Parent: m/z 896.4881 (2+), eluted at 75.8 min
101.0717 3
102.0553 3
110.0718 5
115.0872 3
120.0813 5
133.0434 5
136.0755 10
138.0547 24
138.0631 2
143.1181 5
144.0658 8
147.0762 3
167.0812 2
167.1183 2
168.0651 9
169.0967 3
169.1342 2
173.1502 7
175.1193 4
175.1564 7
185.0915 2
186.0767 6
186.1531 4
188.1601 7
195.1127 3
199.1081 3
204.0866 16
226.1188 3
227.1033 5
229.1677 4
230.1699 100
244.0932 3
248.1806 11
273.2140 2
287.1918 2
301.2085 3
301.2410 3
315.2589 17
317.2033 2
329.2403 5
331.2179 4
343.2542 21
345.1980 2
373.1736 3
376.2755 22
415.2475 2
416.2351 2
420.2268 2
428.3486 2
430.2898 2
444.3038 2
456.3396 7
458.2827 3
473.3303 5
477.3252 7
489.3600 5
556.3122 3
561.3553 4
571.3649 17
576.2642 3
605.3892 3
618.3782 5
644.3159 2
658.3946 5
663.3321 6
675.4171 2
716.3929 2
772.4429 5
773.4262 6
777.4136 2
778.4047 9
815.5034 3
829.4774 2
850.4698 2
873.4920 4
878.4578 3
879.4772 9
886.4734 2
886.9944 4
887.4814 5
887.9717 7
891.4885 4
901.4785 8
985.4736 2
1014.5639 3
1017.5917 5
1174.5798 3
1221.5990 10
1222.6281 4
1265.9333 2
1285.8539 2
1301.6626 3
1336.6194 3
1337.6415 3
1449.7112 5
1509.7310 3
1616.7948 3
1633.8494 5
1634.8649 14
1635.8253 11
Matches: {"(tmt)-ILDSNELC(cam)GGQK(tmt)": 0.99}
Modified residues: a TMT 6/10/11-plex tag on the N-terminus, carbamidomethylation on C8 and a TMT 6/10/11-plex tag on K12
Formula: C70[13C]8H132N18[15N]2O25S
Monoisotopic mass: 1790.9602 Da
Mass error: +0.8 ppm
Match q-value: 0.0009
Protein match: Alpha-2-macroglobulin like 1 (A2ML1, F6YA47)
Position in protein: 877-888
Taxon: Equus caballus
Residues the ladder does not order: G10-Q11
Matched peaks: 230.17 (whole tag), 376.28 (y1), 343.25 (b1), 315.26 (a1), 571.36 (b3), 1221.60 (y9), 778.40 (y5), 901.48 (b6), 887.97 (p-NH3^2+), 456.34 (b2), 618.38 (y4), 887.48 (p-H2O^2+), 1449.71 (y11), 772.44 (b5), 133.04 (immonium C(cam)), 658.39 (b4), 561.36 (y3), 891.49 (y6), 101.07 (immonium Q), 1336.62 (y10), 102.06 (immonium E), 1174.58 (b8), 1014.56 (b7), 428.35 (a2)

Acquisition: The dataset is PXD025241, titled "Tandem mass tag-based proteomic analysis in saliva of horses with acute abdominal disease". Organism of origin: Equus caballus. Digestion of the proteins employed trypsin. Acquisition was done on Q Exactive Plus.